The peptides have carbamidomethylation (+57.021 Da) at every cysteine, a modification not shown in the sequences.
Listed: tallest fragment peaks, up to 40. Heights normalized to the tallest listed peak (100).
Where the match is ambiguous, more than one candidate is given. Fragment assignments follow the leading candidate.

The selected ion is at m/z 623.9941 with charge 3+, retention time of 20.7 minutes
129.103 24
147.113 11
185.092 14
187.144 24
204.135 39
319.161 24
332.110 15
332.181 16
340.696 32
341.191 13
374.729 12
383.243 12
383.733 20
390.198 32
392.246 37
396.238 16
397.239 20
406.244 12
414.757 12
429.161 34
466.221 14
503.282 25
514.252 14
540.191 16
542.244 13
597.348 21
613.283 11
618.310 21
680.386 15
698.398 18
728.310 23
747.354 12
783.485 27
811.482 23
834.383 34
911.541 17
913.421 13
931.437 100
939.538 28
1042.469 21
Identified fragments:
147.113,y1 +K
204.135,y2 +G
319.161,y3 +D
390.198,y4 +A
503.282,y5 +L
618.310,y6 +D
747.354,y7 +E
834.383,y8 +S
931.437,y9 +P
466.221,y9++
597.348,b5
698.398,b6 +T
811.482,b7 +L
406.244,b7++
939.538,b8 +Q
129.103,y1-H2O
913.421,y9-H2O
1042.469,y10-NH3
680.386,b6-H2O
340.696,b6-H2O++
341.191,b6-NH3++
397.239,b7-H2O++
783.485,a7
911.541,a8
185.092,internal-PS
332.110,internal-SED
429.161,internal-PSED
542.244,internal-PSEDL
613.283,internal-PSEDLA
Proposed sequence: RKPSQTLQPSEDLADGK
Certainty: 99%
Runners-up: none
PTMs: none
Formula: C78H132N24O29
Matched intensity: 77%
Neutral mass: 1868.960 Da
Order not shown by the fragments: R1-Q5

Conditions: Conditions of this sample: run type: standard. Fragmentation technique: HCD. No biological sample was used; the peptides were synthesised.